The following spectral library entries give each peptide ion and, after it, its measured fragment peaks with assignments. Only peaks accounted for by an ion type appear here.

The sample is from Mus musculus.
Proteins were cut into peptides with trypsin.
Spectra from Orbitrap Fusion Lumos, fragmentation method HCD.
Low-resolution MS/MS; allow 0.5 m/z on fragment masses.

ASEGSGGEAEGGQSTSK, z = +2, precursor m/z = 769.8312
159.1[0.34] = b2
270.1[0.14] = b3-18
335.1[0.14] = y3
422.2[0.21] = y4
471.2[0.13] = b6-18
546.2[0.13] = b7
554.2[0.16] = y12^2+
607.4[0.27] = y6
664.3[1.00] = y7
665.3[0.28] = y7 M+1
691.1[0.28] = y15^2+
725.5[0.23] = y16-18^2+
734.5[0.29] = y16^2+
793.3[0.44] = y8
864.4[0.98] = y9
865.5[0.27] = y9 M+1
993.5[0.13] = y10
1251.6[0.16] = y14
Assignment confidence: 99%

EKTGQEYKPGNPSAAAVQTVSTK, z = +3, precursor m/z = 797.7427
147.0[0.19] = y1
240.1[0.50] = b2-18
248.2[0.11] = y2
258.1[0.10] = b2
335.1[0.17] = y3
359.2[0.11] = b3
416.1[0.11] = b4
434.3[0.12] = y4
535.2[0.11] = y5
580.5[0.31] = y12^2+
663.3[0.12] = y6
714.4[0.16] = y15^2+
762.3[0.35] = y7
763.2[0.10] = y7 M+1
778.7[0.09] = y16^2+
792.0[1.00] = precursor-18^3+
815.6[0.17] = b16^2+
833.4[0.27] = y8
860.2[0.18] = y17^2+
904.4[0.27] = y9
924.8[0.20] = y18^2+
964.5[0.08] = b8
975.4[0.17] = y10
Assignment confidence: 99%

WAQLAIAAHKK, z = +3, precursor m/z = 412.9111
110.1[0.49] = immonium H
147.1[0.68] = y1
159.1[1.00] = immonium W
258.2[0.32] = b2 or y2-17
275.2[0.34] = y2
277.5[0.32] = y5^2+
394.2[0.33] = y3-18
407.0[0.40] = precursor-18^3+
482.2[0.45] = b9^2+ or b4-17
483.2[0.42] = y4
526.0[0.27] = y10^2+
554.3[0.98] = y5
555.2[0.41] = y5 M+1
667.4[0.49] = y6
738.4[0.40] = y7
Assignment confidence: 99%

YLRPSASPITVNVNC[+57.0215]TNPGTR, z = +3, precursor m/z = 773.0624
175.1[0.15] = y1
430.2[0.67] = y4
431.2[0.17] = y4 M+1
436.9[0.58] = b8^2+
544.1[0.68] = b10^2+ or y5
584.4[0.25] = b11-18^2+
593.5[0.23] = b11^2+
645.3[0.36] = y6
646.2[0.16] = y6 M+1
650.3[0.16] = b12^2+
700.1[0.49] = b13^2+
723.2[0.15] = y13^2+
747.3[0.16] = a7
757.3[0.30] = b7-18 or b14^2+
775.4[0.72] = b7
776.3[0.26] = b7 M+1
805.3[0.42] = y7
902.4[0.18] = y8-17
919.3[1.00] = y8
920.3[0.44] = y8 M+1
Assignment confidence: 99%